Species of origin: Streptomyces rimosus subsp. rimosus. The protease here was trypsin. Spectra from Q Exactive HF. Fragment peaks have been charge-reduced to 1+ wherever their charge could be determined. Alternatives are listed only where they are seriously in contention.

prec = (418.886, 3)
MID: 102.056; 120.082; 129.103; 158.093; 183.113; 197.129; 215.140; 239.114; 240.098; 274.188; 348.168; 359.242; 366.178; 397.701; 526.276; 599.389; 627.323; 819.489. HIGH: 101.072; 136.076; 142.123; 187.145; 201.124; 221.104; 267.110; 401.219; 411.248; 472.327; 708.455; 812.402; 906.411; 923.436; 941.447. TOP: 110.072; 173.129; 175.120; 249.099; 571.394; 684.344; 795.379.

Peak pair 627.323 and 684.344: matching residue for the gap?
gap=57.021; residue=glycine (G); residue mass=57.021

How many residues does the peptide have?
It contains 11 residues.

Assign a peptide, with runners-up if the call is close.
1) ITVEQGTDHVR (0.99)

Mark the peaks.
175.120 [y1] | 173.129 [int. TV-CO] | 684.344 [y6] | 795.379 [y7-NH3] | 110.072 [imm H] | 201.124 [int. TV] | 941.447 [y8] | 923.436 [y8-H2O] | 411.248 [y3] | 187.145 [a2] | 812.402 [y7] | 101.072 [imm Q] | 215.140 [b2] | 102.056 [imm E] | 526.276 [y4] | 158.093 [y1-NH3] | 397.701 [y7-H2O(2+)] | 183.113 [int. TV-H2O] | 274.188 [y2] | 627.323 [y5] | 197.129 [b2-H2O]

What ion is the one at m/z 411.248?
Ion: y3. m/z: 411.248. Corresponds to the last 3 residues (HVR), charge 1+.

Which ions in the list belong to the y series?
y1, y2, y3, y4, y5, y6, y7 and y8.

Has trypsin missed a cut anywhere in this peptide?
Count: 0.